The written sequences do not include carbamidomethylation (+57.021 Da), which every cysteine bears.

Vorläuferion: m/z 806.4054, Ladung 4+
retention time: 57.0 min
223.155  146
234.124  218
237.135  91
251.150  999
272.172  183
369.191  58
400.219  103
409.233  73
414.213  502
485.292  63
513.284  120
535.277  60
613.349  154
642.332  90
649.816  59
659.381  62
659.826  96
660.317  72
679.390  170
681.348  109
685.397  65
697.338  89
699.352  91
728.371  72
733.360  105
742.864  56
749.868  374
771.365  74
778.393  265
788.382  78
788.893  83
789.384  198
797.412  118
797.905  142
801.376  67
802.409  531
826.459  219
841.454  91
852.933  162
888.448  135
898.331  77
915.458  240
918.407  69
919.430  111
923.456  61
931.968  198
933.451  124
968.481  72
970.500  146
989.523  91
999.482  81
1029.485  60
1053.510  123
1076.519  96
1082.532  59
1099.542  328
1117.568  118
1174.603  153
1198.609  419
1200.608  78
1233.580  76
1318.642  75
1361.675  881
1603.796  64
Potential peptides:
1. RTPPAGVFYQGWSATPIAN(-17.03)GSLGHDIHHPR | 0.70
Neutral mass: 3221.592 Da
Peaks accounted for: y2 at 272.172, y3 at 409.233, y15+++ at 535.277, y5 at 659.381, b7 at 679.390, y13++ at 697.338, y15++ at 802.409, b8 at 826.459, y16++ at 852.933, y17++ at 888.448, b17++ at 915.458, y18-NH3++ at 923.456, y18++ at 931.968, y8 at 968.481, b9 at 989.523, b19++ at 999.482, y20++ at 1053.510, b10 at 1117.568, b11 at 1174.603, y15 at 1603.796

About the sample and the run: Proteolytic enzyme: trypsin. Fragmentation was carried out by HCD, with Q Exactive HF-X as the instrument.